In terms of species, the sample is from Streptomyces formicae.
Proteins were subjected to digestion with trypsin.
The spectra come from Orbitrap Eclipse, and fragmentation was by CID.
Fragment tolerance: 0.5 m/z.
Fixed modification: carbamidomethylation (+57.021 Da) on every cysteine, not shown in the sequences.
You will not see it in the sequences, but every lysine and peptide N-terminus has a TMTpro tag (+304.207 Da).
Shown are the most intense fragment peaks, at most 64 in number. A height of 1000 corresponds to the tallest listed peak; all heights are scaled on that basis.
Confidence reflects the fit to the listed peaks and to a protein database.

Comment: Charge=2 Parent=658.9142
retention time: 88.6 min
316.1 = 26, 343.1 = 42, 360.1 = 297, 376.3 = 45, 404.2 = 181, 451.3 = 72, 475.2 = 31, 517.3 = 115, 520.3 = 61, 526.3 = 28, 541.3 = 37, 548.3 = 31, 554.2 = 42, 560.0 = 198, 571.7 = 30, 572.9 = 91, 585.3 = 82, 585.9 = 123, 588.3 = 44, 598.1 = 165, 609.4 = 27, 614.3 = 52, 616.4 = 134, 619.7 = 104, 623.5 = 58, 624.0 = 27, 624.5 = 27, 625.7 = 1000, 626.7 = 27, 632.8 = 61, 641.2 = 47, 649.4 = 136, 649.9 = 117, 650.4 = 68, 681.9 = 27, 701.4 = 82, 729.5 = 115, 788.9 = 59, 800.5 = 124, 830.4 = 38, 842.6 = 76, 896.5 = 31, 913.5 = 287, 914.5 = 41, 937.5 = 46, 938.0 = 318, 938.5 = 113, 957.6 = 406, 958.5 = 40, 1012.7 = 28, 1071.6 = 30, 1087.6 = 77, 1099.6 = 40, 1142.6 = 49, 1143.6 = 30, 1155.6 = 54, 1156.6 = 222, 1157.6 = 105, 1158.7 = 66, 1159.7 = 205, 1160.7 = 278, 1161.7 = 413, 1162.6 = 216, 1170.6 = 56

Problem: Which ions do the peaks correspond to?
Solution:
b6	957.6
y3	360.1
y8	913.5
b1	404.2
b3	616.4
y7	800.5
p-H2O++	649.9
b4	729.5
b2	517.3
y6	701.4
b5	842.6
b8	1142.6
a1	376.3
y5	588.3
y3-NH3	343.1
y8 isotope	914.5
b6 isotope	958.5
y8-NH3	896.5
y4	475.2
b7	1071.6
b8 isotope	1143.6

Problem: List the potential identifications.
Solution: VLVLLDNAR
ID confidence: confident

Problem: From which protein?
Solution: Tetratricopeptide repeat protein (J4032_33620, A0ABY3WUH3), residues 432 to 440 (shared; other genes: 2).